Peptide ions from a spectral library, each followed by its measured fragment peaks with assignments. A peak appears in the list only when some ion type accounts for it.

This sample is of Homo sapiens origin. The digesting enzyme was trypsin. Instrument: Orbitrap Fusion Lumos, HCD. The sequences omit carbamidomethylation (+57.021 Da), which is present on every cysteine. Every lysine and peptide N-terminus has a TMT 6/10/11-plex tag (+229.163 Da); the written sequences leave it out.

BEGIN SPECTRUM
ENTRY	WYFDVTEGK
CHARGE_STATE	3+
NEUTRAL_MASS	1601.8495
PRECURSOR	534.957
120.081:155 [immonium F]
136.075:53 [immonium Y]
159.091:98 [immonium W]
203.102:80 [internal-TE-CO]
217.152:28 [y2++]
230.170:203 [cleaved tag]
231.097:35 [internal-TE]
263.102:50 [internal-FD]
272.668:31 [y3-H2O++]
376.276:203 [y1]
388.254:29 [a1]
416.250:149 [b1]
433.297:690 [y2]
544.329:79 [y3-H2O]
562.340:334 [y3]
579.312:294 [b2]
663.387:237 [y4]
698.383:26 [a3]
726.381:122 [b3]
841.407:1000 [b4]
912.485:33 [a5]
940.476:116 [b5]
1023.508:55 [b6-H2O]
END SPECTRUM
Estimated confidence: 0.99

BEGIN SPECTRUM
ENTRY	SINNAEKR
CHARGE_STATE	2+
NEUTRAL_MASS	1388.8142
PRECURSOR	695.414
175.119:131 [y1]
230.170:248 [cleaved tag]
289.208:43 [a1]
317.202:143 [b1]
402.292:52 [a2]
430.286:69 [b2]
515.350:43 [y2-NH3]
532.377:241 [y2]
544.331:61 [b3]
608.355:87 [b7++]
658.371:68 [b4]
686.408:161 [parent-H2O++]
686.901:1000 [parent-NH3++]
729.409:55 [b5]
732.454:40 [y4]
830.455:45 [a6]
846.498:38 [y5]
858.450:186 [b6]
943.512:56 [y6-NH3]
960.541:101 [y6]
1073.625:85 [y7]
END SPECTRUM
Estimated confidence: 0.99

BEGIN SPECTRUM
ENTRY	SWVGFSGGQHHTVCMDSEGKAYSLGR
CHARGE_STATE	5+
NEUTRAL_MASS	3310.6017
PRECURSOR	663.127
110.071:207 [immonium H]
120.080:750 [immonium F]
175.118:73 [y1]
230.169:162 [cleaved tag]
275.124:63 [internal-HH]
317.202:226 [b1]
475.287:140 [a2]
503.281:705 [b2]
540.822:217 [y8++]
574.355:83 [a3]
595.319:62 [y5]
602.351:283 [b3]
605.347:94 [y9++]
648.860:484 [y10++]
659.372:1000 [b4]
706.372:299 [y11++]
726.355:83 [y17+++]
746.868:79 [b12-H2O++]
747.369:79 [b12-H2O++ M+1]
771.894:177 [y12++]
778.443:87 [a5]
806.437:137 [b5]
807.056:124 [y20+++]
836.066:256 [y21+++]
836.398:438 [y21+++ M+1]
851.910:325 [y13++]
885.425:94 [b14++]
901.444:171 [y14++]
904.097:105 [y23+++]
951.968:340 [y15++]
1011.992:75 [y16-NH3++]
1020.499:240 [y16++]
END SPECTRUM
Estimated confidence: 0.99